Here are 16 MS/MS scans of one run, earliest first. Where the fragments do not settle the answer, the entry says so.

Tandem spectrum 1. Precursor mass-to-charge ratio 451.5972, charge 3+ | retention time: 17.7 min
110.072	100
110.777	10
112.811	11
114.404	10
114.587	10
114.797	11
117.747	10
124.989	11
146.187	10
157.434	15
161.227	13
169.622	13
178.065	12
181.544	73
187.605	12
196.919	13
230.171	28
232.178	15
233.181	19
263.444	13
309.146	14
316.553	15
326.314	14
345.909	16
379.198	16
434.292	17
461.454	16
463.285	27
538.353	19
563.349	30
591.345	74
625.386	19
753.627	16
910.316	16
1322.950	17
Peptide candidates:
#1 [TMTpro]-TGQHSSK[TMTpro]: uncertain
Marked peaks: {"y2": 538.353, "y3": 625.386, "b2": 463.285, "b3": 591.345, "y1-NH3": 434.292, "a3": 563.349, "Imm-H": 110.072}

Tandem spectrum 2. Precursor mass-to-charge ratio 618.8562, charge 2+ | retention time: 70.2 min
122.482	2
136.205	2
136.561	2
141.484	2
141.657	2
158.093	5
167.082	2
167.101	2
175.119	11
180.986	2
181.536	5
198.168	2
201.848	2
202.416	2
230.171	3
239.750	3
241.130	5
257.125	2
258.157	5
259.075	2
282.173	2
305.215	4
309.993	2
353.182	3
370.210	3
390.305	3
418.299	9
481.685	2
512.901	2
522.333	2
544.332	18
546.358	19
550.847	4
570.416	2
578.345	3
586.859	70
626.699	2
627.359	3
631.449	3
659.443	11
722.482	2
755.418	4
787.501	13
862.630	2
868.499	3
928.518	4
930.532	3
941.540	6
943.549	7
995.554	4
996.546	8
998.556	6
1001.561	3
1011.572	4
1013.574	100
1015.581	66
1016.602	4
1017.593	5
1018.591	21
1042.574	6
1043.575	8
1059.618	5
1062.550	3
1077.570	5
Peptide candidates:
#1 [TMTpro]-LQLQQM[Oxidation]R: uncertain
Marked peaks: {"y1": 175.119, "b1": 418.299, "b2": 546.358, "b3": 659.443, "b4": 787.501, "y1-NH3": 158.093, "y2-CH4SO": 258.157, "y5-CH4SO": 627.359, "y6-CH4SO": 755.418, "a1": 390.305, "a3": 631.449, "p-CH4SO 2+": 586.859, "whole tag": 305.215}

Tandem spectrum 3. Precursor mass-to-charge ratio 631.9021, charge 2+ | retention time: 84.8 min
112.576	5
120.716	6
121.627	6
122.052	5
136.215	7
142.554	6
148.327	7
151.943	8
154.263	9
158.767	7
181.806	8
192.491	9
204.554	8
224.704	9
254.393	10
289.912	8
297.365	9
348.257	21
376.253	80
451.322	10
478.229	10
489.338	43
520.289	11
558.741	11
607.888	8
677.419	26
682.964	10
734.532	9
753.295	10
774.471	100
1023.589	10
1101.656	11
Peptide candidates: not identified

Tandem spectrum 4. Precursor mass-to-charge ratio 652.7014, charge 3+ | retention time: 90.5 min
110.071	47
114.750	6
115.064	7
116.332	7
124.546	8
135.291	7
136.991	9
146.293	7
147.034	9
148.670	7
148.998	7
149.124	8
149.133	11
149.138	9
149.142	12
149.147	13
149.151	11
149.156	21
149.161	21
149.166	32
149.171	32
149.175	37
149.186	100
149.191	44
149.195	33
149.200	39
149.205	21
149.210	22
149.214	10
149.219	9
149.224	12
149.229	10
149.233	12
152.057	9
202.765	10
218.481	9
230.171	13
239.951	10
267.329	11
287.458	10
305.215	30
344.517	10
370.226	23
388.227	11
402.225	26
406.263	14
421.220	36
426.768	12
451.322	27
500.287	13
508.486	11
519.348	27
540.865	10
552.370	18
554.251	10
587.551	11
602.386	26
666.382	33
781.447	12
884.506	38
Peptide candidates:
#1 [TMTpro]-TIM[Oxidation]HLM[Oxidation]INNTK[TMTpro]: uncertain
Marked peaks: {"y1": 451.322, "y2": 552.370, "b1": 406.263, "b2": 519.348, "b3": 666.382, "b4 2+": 402.225, "b3-CH4SO": 602.386, "Imm-H": 110.071, "whole tag": 305.215}

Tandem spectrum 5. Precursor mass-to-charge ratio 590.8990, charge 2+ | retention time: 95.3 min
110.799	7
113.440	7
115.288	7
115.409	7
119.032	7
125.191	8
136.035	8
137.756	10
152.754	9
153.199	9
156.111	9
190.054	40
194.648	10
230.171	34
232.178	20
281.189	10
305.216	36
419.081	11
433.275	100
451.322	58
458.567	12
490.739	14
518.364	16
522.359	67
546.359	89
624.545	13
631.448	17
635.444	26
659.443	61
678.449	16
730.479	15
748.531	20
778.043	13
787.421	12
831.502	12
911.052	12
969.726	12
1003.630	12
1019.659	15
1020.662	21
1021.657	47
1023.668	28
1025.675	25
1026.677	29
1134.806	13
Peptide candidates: none found

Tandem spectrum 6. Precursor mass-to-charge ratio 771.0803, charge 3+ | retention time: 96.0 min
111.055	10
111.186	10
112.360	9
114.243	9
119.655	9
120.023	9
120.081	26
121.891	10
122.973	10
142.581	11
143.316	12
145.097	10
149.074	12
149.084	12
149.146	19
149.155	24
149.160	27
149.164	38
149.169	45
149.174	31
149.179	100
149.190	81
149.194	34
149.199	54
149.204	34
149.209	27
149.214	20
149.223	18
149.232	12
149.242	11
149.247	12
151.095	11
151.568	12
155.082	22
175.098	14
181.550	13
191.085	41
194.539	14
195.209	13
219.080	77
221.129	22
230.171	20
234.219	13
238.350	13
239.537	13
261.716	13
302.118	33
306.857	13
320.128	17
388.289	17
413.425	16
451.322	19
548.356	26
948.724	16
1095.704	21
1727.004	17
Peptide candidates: no confident match

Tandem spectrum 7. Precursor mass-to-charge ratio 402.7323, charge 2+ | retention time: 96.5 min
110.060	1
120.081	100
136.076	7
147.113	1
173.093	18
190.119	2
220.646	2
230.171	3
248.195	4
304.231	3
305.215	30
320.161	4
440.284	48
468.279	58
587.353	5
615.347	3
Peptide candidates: unassigned

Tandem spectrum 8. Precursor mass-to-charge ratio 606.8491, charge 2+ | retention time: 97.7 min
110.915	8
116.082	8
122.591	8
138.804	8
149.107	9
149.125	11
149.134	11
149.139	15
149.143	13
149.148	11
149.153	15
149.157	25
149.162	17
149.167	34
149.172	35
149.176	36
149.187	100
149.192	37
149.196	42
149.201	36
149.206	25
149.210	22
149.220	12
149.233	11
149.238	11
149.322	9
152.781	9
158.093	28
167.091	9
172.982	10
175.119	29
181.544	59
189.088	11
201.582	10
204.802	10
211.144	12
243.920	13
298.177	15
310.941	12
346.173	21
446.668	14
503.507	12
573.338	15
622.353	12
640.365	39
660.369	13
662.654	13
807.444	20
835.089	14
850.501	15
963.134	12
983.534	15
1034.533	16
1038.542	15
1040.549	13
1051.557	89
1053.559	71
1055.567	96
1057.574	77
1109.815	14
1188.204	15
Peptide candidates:
#1 [TMTpro]-TFSPLSTR: probable
Backbone bonds with an ion: 5 of 7; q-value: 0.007; Protein: Neuropilin-1 (Nrp1, P97333); Species: Mus musculus
Marked peaks: {"y1": 175.119, "y5": 573.338, "y6": 660.369, "y7": 807.444, "b3": 640.365, "b5": 850.501, "y1-NH3": 158.093, "y3-NH3": 346.173, "b3-H2O": 622.353}

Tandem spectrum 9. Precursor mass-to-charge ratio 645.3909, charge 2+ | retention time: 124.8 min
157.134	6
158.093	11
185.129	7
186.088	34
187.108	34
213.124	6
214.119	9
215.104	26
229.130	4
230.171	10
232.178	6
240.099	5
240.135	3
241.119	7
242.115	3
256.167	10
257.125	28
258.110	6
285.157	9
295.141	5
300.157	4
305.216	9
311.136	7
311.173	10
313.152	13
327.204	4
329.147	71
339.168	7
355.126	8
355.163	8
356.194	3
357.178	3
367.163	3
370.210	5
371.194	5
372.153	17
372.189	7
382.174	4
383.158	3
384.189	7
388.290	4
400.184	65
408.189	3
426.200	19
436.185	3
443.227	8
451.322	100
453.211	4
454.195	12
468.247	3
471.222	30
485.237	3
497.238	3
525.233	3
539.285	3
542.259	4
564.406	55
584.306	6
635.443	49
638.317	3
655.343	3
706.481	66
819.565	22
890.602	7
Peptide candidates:
#1 [Acetyl]-DEVRAILK[TMTpro]: uncertain
Marked peaks: {"y1": 451.322, "y2": 564.406, "b4": 542.259, "b4-NH3": 525.233, "whole tag": 305.216}

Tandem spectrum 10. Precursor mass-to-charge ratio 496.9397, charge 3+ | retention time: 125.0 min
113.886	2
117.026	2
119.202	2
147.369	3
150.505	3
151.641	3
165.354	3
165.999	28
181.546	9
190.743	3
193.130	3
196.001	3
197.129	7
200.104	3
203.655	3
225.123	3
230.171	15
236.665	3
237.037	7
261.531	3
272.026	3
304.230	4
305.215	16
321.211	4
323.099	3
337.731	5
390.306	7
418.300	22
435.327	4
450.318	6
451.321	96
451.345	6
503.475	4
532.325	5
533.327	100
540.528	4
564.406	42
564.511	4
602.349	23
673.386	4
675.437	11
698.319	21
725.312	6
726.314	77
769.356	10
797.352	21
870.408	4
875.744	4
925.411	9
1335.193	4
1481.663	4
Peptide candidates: not identified

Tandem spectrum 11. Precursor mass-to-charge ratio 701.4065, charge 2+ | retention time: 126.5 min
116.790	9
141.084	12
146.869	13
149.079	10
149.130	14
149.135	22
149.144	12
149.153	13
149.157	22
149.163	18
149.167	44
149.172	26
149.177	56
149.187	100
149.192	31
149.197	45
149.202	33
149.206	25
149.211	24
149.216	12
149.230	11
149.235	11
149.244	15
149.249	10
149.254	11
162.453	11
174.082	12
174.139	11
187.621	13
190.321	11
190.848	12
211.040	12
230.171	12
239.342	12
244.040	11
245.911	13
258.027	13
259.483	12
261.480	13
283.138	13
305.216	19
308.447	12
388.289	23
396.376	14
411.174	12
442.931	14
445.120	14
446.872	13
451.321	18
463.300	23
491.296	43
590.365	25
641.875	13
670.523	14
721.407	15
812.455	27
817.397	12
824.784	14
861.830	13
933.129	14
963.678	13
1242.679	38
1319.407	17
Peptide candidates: none found

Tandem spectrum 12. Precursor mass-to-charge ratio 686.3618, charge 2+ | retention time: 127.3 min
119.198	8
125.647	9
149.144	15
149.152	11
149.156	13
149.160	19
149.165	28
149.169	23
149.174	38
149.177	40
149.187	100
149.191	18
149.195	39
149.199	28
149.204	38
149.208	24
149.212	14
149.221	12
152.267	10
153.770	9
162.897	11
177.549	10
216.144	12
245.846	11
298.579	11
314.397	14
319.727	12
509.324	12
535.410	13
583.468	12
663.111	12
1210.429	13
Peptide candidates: no peptide assigned

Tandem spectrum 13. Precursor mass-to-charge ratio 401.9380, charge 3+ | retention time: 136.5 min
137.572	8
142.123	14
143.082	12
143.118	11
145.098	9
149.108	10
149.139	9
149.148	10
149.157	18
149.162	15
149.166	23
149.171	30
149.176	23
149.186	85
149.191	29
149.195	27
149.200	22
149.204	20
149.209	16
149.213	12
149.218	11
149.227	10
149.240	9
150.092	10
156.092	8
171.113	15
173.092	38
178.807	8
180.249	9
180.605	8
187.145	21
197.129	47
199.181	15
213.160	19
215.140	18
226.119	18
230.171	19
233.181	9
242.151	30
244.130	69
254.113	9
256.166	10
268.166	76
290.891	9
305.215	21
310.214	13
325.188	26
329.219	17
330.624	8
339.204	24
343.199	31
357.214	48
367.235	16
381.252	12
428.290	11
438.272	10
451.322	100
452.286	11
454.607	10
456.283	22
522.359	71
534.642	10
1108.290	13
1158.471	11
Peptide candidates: unassigned

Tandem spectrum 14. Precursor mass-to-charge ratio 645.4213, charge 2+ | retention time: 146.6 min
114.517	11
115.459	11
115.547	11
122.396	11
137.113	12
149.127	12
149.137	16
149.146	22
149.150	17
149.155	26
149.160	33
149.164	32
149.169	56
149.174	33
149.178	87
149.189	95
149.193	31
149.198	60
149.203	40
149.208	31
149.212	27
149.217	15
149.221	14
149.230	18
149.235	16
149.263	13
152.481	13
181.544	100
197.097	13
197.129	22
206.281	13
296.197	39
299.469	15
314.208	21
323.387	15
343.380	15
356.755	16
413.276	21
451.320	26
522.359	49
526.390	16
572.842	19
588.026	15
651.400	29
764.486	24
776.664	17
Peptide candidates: unknown

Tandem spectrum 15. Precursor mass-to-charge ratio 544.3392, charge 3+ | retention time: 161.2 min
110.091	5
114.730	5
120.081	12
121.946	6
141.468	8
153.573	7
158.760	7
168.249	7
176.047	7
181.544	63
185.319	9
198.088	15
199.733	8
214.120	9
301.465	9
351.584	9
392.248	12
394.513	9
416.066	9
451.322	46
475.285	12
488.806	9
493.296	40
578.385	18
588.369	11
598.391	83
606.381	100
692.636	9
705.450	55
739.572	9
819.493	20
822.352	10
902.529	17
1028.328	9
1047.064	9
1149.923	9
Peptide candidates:
#1 [TMTpro]-STLVNTLFK[TMTpro]: secure
Backbone bonds with an ion: 7 of 8; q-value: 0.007; Protein: Neuronal-specific septin-3 (Septin3, Q9Z1S5); Species: Mus musculus
Marked peaks: {"y1": 451.322, "y2": 598.391, "b1": 392.248, "b2": 493.296, "b3": 606.381, "b4": 705.450, "b5": 819.493, "b2-H2O": 475.285, "b3-H2O": 588.369, "b6-H2O": 902.529, "a3": 578.385, "int(VN)": 214.120, "Imm-F": 120.081}

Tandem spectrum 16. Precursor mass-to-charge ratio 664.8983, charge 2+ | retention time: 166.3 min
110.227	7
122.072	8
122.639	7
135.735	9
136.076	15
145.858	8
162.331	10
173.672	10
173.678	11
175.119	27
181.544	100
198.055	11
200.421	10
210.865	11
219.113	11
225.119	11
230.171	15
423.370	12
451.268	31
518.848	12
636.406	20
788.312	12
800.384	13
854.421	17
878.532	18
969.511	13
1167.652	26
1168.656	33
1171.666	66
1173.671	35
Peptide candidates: unassigned

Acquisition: Sample from Mus musculus. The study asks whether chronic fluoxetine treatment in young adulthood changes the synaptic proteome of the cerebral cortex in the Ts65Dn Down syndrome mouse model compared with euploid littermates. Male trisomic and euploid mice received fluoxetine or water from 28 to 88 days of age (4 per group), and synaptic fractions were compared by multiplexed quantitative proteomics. Cortex synaptic (Triton-insoluble) fraction; urea/thiourea extraction, barocycler trypsin digestion, TMTpro 16plex labelling, high-pH reversed-phase fractionation with concatenation; nanoLC C18 on Orbitrap Eclipse with FAIMS (CV -45/-60/-75), HCD MS2. Cleavage enzyme: trypsin.